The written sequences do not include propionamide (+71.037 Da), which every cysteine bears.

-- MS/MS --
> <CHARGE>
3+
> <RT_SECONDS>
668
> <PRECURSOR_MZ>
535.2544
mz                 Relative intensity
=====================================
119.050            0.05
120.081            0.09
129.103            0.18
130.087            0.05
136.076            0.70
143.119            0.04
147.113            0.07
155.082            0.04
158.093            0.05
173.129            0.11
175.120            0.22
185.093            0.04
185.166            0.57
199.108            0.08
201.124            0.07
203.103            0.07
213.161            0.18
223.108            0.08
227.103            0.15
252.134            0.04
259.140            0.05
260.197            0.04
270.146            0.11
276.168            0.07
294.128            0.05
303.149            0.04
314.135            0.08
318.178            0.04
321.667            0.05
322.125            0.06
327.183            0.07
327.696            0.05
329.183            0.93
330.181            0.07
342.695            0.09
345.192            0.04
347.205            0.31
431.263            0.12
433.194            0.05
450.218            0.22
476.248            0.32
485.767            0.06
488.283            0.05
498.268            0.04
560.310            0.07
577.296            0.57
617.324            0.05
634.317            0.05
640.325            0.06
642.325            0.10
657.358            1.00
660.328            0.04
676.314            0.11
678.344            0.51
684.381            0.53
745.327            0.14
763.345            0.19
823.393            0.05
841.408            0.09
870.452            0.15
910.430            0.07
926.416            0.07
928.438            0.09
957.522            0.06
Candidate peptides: {"KCFPESYTTEATR": "99%"}
Modified residues: only the fixed ones; Precursor mass error: +4.1 ppm; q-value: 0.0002; Residues the ladder does not order: K1-C2, P4-E5
Peak labels:
imm. F: 120.081
imm. Y: 136.076
y(1)-NH3: 158.093
y(1): 175.120
internal-TT-H2O: 185.093
internal-PE-CO: 199.108
internal-TT: 203.103
internal-PE: 227.103
y(2)-NH3: 259.140
y(2): 276.168
internal-CF-CO: 294.128
b(2): 303.149
internal-PES: 314.135
internal-CF: 322.125
y(3)-NH3: 330.181
y(3): 347.205
b(3)-NH3: 433.194
b(3): 450.218
y(4): 476.248
y(5): 577.296
y(6)-H2O: 660.328
b(5): 676.314
y(6): 678.344
b(6): 763.345
y(7)-H2O: 823.393
y(7): 841.408
y(8)-H2O: 910.430
b(7): 926.416
y(8): 928.438

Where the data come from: The sample comes from Homo sapiens. The sample: material: brain tissue, Brodmann area 39; extract: sarkosyl-insoluble fraction; clinical group: progressive supranuclear palsy. The sample was digested using trypsin. Instrument: Q Exactive HF (fragmentation by HCD).